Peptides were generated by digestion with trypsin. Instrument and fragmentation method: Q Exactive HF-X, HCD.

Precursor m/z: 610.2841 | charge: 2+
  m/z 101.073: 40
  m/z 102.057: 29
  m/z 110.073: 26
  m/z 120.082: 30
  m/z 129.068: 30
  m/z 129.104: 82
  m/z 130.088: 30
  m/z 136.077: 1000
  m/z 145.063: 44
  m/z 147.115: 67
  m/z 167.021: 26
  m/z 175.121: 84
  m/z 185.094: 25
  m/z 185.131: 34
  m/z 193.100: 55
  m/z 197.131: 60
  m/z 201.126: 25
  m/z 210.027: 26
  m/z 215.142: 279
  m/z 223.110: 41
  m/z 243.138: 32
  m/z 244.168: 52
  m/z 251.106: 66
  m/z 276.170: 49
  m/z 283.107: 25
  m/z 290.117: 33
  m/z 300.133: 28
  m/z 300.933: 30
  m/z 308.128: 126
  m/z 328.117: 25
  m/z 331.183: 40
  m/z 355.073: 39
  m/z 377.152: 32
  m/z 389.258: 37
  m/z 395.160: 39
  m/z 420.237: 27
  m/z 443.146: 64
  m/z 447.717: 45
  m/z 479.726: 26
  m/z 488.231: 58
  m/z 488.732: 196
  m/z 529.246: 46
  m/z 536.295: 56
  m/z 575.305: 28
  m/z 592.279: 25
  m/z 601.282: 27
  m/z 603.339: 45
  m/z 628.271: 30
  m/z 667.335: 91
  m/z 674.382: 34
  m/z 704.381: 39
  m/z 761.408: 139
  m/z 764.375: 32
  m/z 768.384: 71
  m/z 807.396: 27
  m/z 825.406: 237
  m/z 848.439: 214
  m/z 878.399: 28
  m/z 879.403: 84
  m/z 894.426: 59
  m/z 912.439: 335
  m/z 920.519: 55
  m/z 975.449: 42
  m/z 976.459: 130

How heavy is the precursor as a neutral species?
Subtract 1.00728 from the m/z and multiply the result by 2: 1218.554 Da.

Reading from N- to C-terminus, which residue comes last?
R = arginine.

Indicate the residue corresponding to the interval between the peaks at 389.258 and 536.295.
They sit 147.037 apart, and that matches methionine (M) with oxidation (residue mass 147.035).

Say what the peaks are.
175.121: y1
276.170: y2
389.258: y3
536.295: y4
667.335: y5
768.384: y6
825.406: y7
912.439: y8
145.063: b2
308.128: b3
395.160: b4
603.339: y5-64
704.381: y6-64
761.408: y7-64
807.396: y7-18
848.439: y8-64
894.426: y8-18
447.717: y8-18^2+
529.246: y9-18^2+
290.117: b3-18
377.152: b4-18
601.282: p-18^2+
197.131: int. LT-18
215.142: int. LT
223.110: int. YS-28
251.106: int. YS
136.077: imm Y

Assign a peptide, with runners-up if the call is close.
SGYSGTMM[Oxidation]LTR, high

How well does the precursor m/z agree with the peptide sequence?
The calculated m/z is 610.2759, so the error is +13.4 ppm.